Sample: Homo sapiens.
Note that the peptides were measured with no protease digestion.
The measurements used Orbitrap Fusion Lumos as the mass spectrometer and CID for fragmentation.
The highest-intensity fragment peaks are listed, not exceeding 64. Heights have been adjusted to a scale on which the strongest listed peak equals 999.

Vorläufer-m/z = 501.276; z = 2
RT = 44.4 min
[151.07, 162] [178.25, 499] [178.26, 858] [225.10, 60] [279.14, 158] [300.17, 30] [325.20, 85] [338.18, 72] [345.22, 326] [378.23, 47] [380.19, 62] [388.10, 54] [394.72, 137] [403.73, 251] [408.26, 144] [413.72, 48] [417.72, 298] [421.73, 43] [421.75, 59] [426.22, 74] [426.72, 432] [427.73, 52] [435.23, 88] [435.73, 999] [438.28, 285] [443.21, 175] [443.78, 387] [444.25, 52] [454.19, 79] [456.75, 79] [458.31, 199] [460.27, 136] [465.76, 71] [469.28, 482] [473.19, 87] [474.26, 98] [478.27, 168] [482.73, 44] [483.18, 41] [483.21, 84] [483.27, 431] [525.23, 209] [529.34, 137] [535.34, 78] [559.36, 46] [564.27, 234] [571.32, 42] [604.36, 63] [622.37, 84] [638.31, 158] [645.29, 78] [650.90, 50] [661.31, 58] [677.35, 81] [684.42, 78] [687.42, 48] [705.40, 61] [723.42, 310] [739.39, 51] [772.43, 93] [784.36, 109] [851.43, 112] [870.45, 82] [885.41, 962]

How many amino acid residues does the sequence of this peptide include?
A total of 9 residues.

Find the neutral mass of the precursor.
The m/z less the proton mass (1.00728), all multiplied by 2, is 1000.537 Da.

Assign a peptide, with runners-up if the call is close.
1. APRLPSTM[+15.9949]L | 0.99

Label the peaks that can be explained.
ion	m/z
y2	279.14
b3	325.20
y3	380.19
b8-18^2	426.72
b8^2	435.73
b4	438.28
y8-18^2	456.75
y8^2	465.76
parent-64^2	469.28
b5	535.34
y5	564.27
b6-18	604.36
b6	622.37
y6	677.35
b7-18	705.40
b7	723.42
b8	870.45
Likely interfering peptide: EVGGEALGRL, 2+, precursor 500.78. Ions: y3 345.22, y4 458.31, y5 529.34, y8 772.43